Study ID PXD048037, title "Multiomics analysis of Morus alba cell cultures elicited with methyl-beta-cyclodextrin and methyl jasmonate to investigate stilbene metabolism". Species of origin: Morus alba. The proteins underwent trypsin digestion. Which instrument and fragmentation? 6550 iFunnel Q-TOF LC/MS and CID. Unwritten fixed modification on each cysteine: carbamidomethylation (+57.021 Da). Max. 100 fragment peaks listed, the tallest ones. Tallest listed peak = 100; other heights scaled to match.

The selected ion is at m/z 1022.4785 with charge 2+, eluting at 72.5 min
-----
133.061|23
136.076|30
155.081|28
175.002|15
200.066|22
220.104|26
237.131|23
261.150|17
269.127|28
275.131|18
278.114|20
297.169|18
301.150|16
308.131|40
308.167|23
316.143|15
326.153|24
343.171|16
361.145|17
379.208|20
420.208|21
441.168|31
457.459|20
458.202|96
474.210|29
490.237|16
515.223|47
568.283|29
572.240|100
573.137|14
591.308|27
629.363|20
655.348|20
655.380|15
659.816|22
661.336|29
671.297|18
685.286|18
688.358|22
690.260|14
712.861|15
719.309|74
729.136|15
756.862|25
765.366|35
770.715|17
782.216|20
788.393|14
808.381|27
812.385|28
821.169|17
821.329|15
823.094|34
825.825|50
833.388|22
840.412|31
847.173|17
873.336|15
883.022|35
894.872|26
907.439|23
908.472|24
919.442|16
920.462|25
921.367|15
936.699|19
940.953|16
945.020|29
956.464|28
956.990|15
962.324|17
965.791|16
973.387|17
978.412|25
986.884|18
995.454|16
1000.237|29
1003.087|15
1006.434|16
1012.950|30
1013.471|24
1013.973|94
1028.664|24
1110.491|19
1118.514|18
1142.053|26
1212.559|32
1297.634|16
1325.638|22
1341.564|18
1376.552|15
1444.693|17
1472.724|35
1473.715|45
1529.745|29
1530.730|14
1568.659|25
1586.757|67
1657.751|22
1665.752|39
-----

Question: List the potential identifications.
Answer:
- VHAAPGGGSSLDYLFGGPGGGGN [99%]

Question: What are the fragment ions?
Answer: 572.240: y8, 458.202: y6, 1013.973: p-NH3^2+, 719.309: y9, 1586.757: b17, 515.223: y7, 1473.715: b15 isotope, 1665.752: y19, 1472.724: b15, 765.366: b16^2+, 1212.559: b13, 441.168: y6-NH3, 136.076: imm Y, 1529.745: b16, 956.464: b22^2+, 978.412: y11-NH3, 1013.471: p-H2O^2+, 237.131: b2, 308.167: b3, 133.061: y1, 1325.638: b14, 379.208: b4, 1110.491: y12, 361.145: y5, 995.454: y11

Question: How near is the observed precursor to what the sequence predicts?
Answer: The m/z should be 1022.4796 in theory, so the error is -1.1 ppm.

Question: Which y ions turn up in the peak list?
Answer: y1, y5, y6, y7, y8, y9, y11, y12 and y19.

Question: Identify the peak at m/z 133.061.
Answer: m/z 133.061 is y1: the last residue (N), charge 1+.

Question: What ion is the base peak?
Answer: That peak, m/z 572.240, is y8: the last 8 residues (GGPGGGGN), charge 1+.